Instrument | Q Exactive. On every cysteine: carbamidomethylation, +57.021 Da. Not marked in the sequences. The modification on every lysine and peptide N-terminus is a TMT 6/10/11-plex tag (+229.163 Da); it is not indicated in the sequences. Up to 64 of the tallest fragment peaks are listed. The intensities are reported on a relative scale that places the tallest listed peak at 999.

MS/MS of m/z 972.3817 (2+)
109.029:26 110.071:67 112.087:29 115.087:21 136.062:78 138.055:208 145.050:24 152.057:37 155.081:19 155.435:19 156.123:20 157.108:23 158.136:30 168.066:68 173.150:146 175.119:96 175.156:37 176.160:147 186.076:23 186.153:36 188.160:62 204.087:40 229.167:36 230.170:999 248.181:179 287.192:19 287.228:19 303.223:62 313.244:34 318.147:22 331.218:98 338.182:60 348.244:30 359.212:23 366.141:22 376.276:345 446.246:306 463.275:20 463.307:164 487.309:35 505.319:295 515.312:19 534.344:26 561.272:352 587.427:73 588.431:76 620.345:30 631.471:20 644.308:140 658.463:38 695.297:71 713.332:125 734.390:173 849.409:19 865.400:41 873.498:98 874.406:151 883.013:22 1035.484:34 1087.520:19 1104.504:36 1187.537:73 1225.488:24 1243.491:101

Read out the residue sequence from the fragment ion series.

Precursor at m/z 972.3817 and 2+, hence neutral mass 1942.749 Da.

y series, reading in from the C-terminus, initial value water plus a proton (19.018):
y1 376.276: +357.258 = K(+229.16)
y2 505.319: +129.043 = E
y3 620.345: +115.026 = D
y4 734.390: +114.045 = N
y5 849.409: +115.019 = D
y? 1035.484: +186.075 = a gap that fits W, or A + D, or E + G (order open)
Mass difference, last y ion to MH+: 908.27 = an unassigned stretch

The b-ion series, read from the N-terminus, with a start of 1.007 (one proton):
b1 331.218: +330.211 = T with the terminal +229.16
b2 446.246: +115.028 = D
b3 561.272: +115.026 = D

Across the two ladders, b 561.272 to the complement of y 1035.484: 348.01 = an unassigned stretch

Together the steps give TDD(348.01 Da)(186.075 Da)DNDEK, with each open stretch written as its mass.

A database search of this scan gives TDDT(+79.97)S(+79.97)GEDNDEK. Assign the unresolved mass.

348.01 Da is T(+79.97)S(+79.97), whose residues add up to 348.012.
186.075 Da is GE, whose residues add up to 186.064.
The peptide's calculated mass is 1942.749 Da.

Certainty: confident, 99%
Ion assignments:
376.276 y1
505.319 y2
620.345 y3
734.390 y4
849.409 y5
1035.484 y7
331.218 b1
446.246 b2
561.272 b3
487.309 y2-H2O
1104.504 y8-H3PO4
644.308 b4-H3PO4
303.223 a1
230.170 whole tag